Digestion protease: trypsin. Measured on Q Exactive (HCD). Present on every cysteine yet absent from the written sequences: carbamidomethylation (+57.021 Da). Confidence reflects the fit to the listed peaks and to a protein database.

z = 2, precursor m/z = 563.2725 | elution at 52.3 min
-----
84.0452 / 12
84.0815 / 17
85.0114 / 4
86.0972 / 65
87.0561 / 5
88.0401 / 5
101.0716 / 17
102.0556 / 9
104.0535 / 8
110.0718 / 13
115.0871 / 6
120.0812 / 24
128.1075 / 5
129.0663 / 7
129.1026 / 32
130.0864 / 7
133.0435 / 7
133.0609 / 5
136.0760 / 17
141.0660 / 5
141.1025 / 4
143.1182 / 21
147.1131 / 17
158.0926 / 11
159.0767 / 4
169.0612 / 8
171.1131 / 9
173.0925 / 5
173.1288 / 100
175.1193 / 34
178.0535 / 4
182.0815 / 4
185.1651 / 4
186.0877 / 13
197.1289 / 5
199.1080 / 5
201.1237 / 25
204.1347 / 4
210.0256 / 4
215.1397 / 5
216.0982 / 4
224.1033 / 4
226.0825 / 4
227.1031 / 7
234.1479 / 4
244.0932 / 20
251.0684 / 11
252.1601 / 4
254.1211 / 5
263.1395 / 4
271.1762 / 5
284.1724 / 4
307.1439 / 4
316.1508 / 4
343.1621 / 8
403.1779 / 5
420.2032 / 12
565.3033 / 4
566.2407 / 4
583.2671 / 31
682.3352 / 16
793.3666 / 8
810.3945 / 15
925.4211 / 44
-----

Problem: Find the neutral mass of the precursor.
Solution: 1124.530 Da, found by subtracting 1.00728 from the m/z and multiplying the difference by 2.

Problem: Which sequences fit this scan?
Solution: TVDQVYGGMR
Conf.: 99%

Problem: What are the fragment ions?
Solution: Q-NH3 immonium (84.0452), D immonium (88.0401), Q immonium (101.0716), M immonium (104.0535), Y immonium (136.0760), y1-NH3 (158.0926), a2 (173.1288), y1 (175.1193), b2 (201.1237), DQ-CO internal (216.0982), DQ internal (244.0932), VY internal (263.1395), b3 (316.1508), VDQ internal (343.1621), y4-NH3 (403.1779), y4 (420.2032), y5-NH3 (566.2407), y5 (583.2671), y6 (682.3352), y7-NH3 (793.3666), y7 (810.3945), y8 (925.4211)

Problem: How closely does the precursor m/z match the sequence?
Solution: Theory gives m/z 563.2715; the error is then +1.8 ppm.

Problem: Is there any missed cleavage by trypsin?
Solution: Zero missed sites.